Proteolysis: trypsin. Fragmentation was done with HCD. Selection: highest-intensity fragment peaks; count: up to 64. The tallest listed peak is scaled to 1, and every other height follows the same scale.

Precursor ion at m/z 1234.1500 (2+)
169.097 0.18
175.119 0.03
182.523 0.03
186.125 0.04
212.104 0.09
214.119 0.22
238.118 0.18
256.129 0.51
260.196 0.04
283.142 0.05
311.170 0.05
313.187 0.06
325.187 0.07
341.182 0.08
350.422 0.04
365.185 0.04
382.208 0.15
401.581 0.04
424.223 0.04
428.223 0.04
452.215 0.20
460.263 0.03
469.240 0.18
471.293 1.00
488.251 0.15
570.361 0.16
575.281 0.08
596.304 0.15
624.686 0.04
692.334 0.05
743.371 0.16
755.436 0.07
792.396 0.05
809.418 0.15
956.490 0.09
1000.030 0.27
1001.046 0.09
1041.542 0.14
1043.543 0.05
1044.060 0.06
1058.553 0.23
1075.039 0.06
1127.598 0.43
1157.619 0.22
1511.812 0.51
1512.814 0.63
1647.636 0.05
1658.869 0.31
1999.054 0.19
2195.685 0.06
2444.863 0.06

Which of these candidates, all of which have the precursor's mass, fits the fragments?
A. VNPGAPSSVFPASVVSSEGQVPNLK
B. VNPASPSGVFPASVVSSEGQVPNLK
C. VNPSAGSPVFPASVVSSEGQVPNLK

VNPASPSGVFPASVVSSEGQVPNLK (B). For the b and y ions, the match counts are 13 for A, 18 for B and 16 for C.

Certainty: 99%
Fragment annotation:
  471.293 y4
  1512.814 y15+i
  1511.812 y15
  256.129 int PAS
  1127.598 y23^2
  1658.869 y16
  1000.030 y20^2
  1058.553 y10
  214.119 b2
  1157.619 y11
  452.215 b5-NH3
  1999.054 y20
  238.118 int PAS-H2O
  469.240 b5
  169.097 int PA
  570.361 y5
  382.208 b4
  809.418 b9
  488.251 int PSGVF
  212.104 int NP
  956.490 b10
  341.182 int PSGV
  755.436 y7
  325.187 int QVP
  283.142 int NPA
  792.396 b9-NH3
  1043.543 y21^2
  311.170 b3
  692.334 b8-H2O
  260.196 y2
  365.185 b4-NH3
  186.125 a2